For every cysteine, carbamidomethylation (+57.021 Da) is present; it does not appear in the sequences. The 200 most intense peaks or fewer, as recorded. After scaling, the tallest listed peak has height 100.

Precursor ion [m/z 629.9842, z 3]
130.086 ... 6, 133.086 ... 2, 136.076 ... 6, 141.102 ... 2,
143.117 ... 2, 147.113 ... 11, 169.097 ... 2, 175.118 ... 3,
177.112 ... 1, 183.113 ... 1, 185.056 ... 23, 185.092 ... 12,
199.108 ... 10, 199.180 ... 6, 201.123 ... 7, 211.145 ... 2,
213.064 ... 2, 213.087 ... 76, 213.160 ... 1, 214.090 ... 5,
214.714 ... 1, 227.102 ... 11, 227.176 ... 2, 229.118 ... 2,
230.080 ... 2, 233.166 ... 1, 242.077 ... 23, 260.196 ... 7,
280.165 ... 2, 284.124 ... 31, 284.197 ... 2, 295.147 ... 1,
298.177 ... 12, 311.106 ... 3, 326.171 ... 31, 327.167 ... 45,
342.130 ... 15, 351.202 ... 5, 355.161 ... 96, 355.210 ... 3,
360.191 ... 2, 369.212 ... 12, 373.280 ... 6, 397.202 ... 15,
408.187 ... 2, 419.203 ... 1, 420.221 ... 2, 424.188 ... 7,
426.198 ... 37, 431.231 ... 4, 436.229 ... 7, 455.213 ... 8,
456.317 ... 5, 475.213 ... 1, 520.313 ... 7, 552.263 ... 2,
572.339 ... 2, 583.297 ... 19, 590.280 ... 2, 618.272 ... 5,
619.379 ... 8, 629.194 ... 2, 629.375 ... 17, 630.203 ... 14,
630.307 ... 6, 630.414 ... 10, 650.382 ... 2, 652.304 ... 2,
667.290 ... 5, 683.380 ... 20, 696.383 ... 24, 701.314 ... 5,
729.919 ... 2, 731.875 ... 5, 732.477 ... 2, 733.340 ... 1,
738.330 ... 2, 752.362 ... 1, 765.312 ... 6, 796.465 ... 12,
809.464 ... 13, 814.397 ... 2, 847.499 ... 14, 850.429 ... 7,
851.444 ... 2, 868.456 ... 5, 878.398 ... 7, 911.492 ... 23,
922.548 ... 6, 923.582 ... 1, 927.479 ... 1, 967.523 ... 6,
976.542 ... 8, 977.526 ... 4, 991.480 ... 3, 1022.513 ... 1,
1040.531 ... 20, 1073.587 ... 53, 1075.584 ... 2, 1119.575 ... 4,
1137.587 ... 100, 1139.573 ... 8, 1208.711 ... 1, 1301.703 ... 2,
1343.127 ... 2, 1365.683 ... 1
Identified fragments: 130.086 = y1-17 | 136.076 = immonium Y | 141.102 = int. AP-28 | 147.113 = y1 | 169.097 = int. AP | 185.056 = b2 | 185.092 = int. PD-28 | 199.108 = int. PE-28 | 199.180 = int. LI-28 | 201.123 = int. DL-28 | 211.145 = int. LP | 213.087 = int. PD | 214.090 = int. PD+i | 227.102 = int. PE | 227.176 = int. LI | 229.118 = int. DL | 242.077 = b3 | 260.196 = y2 | 284.124 = int. APD | 311.106 = int. YM[Oxidation] | 326.171 = int. PDL | 327.167 = a4 | 342.130 = int. PED | 355.161 = b4 | 373.280 = y3 | 408.187 = b5-18 | 424.188 = int. LYM[Oxidation] | 426.198 = b5 | 455.213 = int. DLPE | 456.317 = y4-64 | 520.313 = y4 | 552.263 = int. PDLPE | 619.379 = y5-64 | 667.290 = int. PDLPED | 683.380 = y5 | 731.875 = y12^2 | 765.312 = int. PEDLYM[Oxidation] | 796.465 = y6 | 911.492 = y7 | 976.542 = y8-64 | 1040.531 = y8 | 1073.587 = y9-64 | 1119.575 = y9-18 | 1137.587 = y9 | 1301.703 = y11-64
Potential peptides:
1. SN[Ammonia-loss]GLAPDLPEDLYM[Oxidation]LIK (likely)

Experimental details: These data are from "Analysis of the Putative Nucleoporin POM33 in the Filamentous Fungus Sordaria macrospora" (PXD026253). Sample: Sordaria macrospora. Conditions of this sample: material: mycelium; medium: biomalt maize medium (BMM), liquid; time: 3 days growth; extract: anti-TagRFP-T pulldown, in-gel tryptic digest. Proteolytic enzyme: trypsin. The mass spectrometer was Q Exactive HF. Fragment m/z values are singly charged equivalents where a charge could be assigned, and as recorded otherwise.